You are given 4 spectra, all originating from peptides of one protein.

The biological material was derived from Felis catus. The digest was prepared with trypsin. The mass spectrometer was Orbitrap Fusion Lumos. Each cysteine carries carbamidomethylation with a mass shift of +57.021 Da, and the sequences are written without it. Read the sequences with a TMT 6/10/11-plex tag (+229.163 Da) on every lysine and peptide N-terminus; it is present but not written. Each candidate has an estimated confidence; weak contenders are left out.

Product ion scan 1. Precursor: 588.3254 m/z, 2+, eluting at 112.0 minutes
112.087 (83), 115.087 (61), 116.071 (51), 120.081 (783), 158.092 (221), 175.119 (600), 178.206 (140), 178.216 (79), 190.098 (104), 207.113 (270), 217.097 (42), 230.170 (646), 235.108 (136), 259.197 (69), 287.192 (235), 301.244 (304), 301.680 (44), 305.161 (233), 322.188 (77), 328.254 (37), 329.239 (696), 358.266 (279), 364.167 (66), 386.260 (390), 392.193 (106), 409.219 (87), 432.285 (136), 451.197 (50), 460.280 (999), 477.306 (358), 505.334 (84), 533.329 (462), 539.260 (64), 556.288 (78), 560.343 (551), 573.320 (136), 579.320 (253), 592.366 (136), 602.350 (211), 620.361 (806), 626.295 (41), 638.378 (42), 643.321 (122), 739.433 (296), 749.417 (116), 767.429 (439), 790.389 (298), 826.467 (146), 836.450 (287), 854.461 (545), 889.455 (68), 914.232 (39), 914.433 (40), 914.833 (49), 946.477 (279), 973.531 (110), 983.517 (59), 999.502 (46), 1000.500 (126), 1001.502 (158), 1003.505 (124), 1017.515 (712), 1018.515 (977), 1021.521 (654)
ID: GVFSFSFR
Chance of being right: 99%
Peak assignments:
175.119,y1+
322.188,y2+
409.219,y3+
556.288,y4+
643.321,y5+
790.389,y6+
889.455,y7+
287.192,b1+
386.260,b2+
533.329,b3+
620.361,b4+
767.429,b5+
854.461,b6+
158.092,y1-NH3+
305.161,y2-NH3+
392.193,y3-NH3+
539.260,y4-NH3+
626.295,y5-NH3+
602.350,b4-H2O+
749.417,b5-H2O+
836.450,b6-H2O+
983.517,b7-H2O+
259.197,a1+
358.266,a2+
505.334,a3+
592.366,a4+
739.433,a5+
826.467,a6+
579.320,parent-H2O++
207.113,int FS-CO
217.097,int FS-H2O
235.108,int FS
112.087,imm(R-NH3)
120.081,imm(F)
230.170,cleaved tag

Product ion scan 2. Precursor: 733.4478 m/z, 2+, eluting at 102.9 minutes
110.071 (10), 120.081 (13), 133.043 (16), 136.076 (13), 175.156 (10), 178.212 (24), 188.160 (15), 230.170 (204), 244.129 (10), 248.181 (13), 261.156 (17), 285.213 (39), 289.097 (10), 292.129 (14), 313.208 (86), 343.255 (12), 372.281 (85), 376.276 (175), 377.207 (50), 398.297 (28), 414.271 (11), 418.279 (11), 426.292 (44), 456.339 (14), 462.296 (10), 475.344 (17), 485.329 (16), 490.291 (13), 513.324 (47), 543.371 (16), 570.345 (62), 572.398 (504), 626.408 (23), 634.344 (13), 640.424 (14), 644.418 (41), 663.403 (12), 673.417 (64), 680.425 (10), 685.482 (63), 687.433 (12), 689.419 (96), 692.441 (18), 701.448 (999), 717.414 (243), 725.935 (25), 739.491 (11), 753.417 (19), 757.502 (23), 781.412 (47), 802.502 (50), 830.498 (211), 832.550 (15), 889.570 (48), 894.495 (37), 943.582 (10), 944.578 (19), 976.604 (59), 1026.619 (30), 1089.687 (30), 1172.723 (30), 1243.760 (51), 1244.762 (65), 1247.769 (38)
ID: M(+15.99)ISGFIPVK
Chance of being right: 99%
Peak assignments:
376.276,y1+
475.344,y2+
572.398,y3+
685.482,y4+
832.550,y5+
889.570,y6+
976.604,y7+
1089.687,y8+
377.207,b1+
490.291,b2+
634.344,b4+
781.412,b5+
894.495,b6+
426.292,b2-CH4SO+
513.324,b3-CH4SO+
570.345,b4-CH4SO+
717.414,b5-CH4SO+
830.498,b6-CH4SO+
1026.619,b8-CH4SO+
462.296,a2+
753.417,a5+
701.448,parent-CH4SO++
292.129,int SGF
120.081,imm(F)
230.170,cleaved tag

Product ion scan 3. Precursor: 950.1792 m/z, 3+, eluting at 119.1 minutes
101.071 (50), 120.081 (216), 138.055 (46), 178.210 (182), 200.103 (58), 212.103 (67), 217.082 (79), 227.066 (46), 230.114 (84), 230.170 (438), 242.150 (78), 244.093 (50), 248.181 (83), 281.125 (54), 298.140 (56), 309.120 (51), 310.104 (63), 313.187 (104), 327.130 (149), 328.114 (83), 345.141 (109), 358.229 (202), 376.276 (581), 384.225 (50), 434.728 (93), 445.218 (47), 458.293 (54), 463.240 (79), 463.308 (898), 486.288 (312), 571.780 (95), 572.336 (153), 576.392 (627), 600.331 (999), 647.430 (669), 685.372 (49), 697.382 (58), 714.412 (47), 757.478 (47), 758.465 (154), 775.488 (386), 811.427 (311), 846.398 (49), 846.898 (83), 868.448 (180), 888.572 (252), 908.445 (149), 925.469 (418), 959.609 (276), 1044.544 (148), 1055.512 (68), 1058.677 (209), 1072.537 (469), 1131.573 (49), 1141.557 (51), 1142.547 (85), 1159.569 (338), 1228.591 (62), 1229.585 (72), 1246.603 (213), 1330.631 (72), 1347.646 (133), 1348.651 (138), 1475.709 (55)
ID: QQNPNGGFSSTQDTVVALQALSK
Chance of being right: 99%
Peak assignments:
376.276,y1+
463.308,y2+
576.392,y3+
647.430,y4+
775.488,y5+
888.572,y6+
959.609,y7+
1058.677,y8+
358.229,b1+
486.288,b2+
600.331,b3+
697.382,b4+
811.427,b5+
868.448,b6+
925.469,b7+
1072.537,b8+
1159.569,b9+
1246.603,b10+
1347.646,b11+
1475.709,b12+
757.478,y5-H2O+
758.465,y5-NH3+
908.445,b7-NH3+
1055.512,b8-NH3+
1141.557,b9-H2O+
1142.547,b9-NH3+
1228.591,b10-H2O+
1229.585,b10-NH3+
1330.631,b11-NH3+
458.293,a2+
572.336,a3+
1044.544,a8+
1131.573,a9+
200.103,int QA
212.103,int NP
217.082,int DT
230.114,int TQ
242.150,int LQ
244.093,int QD
313.187,int ALQ
327.130,int TQD-H2O
345.141,int TQD
384.225,int ALQA
101.071,imm(Q)
120.081,imm(F)
230.170,cleaved tag
1348.651,b11+ isotope

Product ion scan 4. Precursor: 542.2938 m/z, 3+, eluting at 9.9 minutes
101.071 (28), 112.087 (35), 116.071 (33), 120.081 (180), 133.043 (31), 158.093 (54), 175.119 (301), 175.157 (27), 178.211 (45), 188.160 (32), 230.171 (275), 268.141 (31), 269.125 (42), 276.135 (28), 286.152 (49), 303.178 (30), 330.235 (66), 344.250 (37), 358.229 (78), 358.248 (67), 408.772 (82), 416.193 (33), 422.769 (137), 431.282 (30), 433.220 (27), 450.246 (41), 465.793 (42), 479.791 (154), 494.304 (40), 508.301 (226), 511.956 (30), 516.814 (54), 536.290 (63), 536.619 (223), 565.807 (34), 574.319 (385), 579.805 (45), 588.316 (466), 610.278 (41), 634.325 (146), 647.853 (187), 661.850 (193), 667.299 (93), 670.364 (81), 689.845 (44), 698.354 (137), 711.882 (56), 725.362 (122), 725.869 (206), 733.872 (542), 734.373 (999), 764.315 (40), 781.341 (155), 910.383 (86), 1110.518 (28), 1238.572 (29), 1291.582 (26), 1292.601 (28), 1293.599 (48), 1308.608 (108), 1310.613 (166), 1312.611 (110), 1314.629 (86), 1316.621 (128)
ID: QKENGCFQR
Chance of being right: 99%
Peak assignments:
175.119,y1+
303.178,y2+
450.246,y3+
610.278,y4+
667.299,y5+
781.341,y6+
910.383,y7+
634.325,y8++
358.229,b1+
358.248,b2++
422.769,b3++
479.791,b4++
508.301,b5++
588.316,b6++
661.850,b7++
158.093,y1-NH3+
286.152,y2-NH3+
433.220,y3-NH3+
764.315,y6-NH3+
579.805,b6-NH3++
330.235,a1+
536.290,parent-H2O+++
536.619,parent-NH3+++
276.135,int FQ
101.071,imm(Q)
112.087,imm(R-NH3)
120.081,imm(F)
133.043,imm(C(cam))
230.171,cleaved tag

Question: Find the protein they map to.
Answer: Pregnancy zone protein-like (PZP, A0ABI7YCX2).

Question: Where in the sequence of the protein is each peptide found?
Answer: GVFSFSFR (520-527), QKENGCFQR (1081-1089), QQNPNGGFSSTQDTVVALQALSK (1249-1271), MISGFIPVK (1394-1402).

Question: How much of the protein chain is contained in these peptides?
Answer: Residue count: 49 covered of 1485 total (3%).